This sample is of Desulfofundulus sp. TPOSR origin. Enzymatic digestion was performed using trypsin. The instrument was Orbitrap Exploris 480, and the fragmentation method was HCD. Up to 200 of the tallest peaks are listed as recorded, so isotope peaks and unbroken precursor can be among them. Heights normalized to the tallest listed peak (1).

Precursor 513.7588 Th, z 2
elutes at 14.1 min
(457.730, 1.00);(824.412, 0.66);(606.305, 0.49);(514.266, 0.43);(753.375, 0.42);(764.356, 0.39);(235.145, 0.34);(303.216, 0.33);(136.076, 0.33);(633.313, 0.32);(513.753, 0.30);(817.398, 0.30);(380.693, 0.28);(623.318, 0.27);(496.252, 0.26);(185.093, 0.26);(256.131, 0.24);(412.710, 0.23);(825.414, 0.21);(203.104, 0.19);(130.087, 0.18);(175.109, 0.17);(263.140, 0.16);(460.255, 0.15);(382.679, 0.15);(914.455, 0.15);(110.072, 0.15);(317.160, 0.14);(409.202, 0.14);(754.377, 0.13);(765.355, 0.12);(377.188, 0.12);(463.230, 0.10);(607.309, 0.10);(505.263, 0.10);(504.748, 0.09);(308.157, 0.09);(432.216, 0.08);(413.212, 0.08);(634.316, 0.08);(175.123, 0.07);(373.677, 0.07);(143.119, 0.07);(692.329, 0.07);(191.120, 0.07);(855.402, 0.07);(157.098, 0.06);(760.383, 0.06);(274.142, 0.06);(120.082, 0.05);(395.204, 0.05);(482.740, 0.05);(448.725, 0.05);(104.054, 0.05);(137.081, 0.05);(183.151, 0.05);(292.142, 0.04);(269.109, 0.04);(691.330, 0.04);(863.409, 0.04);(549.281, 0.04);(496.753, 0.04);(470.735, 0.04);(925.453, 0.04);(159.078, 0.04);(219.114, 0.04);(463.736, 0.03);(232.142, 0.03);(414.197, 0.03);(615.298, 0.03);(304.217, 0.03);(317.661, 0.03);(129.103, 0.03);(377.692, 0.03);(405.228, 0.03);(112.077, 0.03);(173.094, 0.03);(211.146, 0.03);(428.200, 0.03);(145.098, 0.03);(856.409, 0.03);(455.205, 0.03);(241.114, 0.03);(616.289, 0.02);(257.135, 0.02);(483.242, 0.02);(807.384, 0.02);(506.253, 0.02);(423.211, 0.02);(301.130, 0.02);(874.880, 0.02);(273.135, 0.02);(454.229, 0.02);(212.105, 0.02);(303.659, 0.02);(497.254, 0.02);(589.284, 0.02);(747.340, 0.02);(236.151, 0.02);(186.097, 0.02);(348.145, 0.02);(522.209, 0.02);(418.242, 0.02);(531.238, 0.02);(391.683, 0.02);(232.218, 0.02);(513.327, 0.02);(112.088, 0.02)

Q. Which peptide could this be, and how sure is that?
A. TTAFGMDKR
Estimated probability: 99%

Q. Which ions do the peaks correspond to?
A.
  104.054 imm. M
  112.088 imm. R-NH3
  120.082 imm. F
  175.109 a2
  175.123 y1
  185.093 b2-H2O
  186.097 b2-H2O iso1
  203.104 b2
  256.131 b3-H2O
  257.135 b3-H2O iso1
  274.142 b3
  303.216 y2
  303.659 y5++
  304.217 y2 iso1
  377.188 y6++
  377.692 y6++ iso1
  412.710 y7++
  413.212 y7++ iso1
  418.242 y3
  454.229 y8-H2O++
  463.230 y8++
  463.736 y8++ iso1
  504.748 precursor-H2O++
  549.281 y4
  589.284 y5-NH3
  606.305 y5
  607.309 y5 iso1
  753.375 y6
  754.377 y6 iso1
  807.384 y7-NH3
  824.412 y7
  825.414 y7 iso1
  925.453 y8
Looks chimeric with: LPGHYGVER, 2+, precursor 514.27. Ions: b2 211.146, b4 405.228, y4 460.255, y5 623.318, y7 817.398, y8 914.455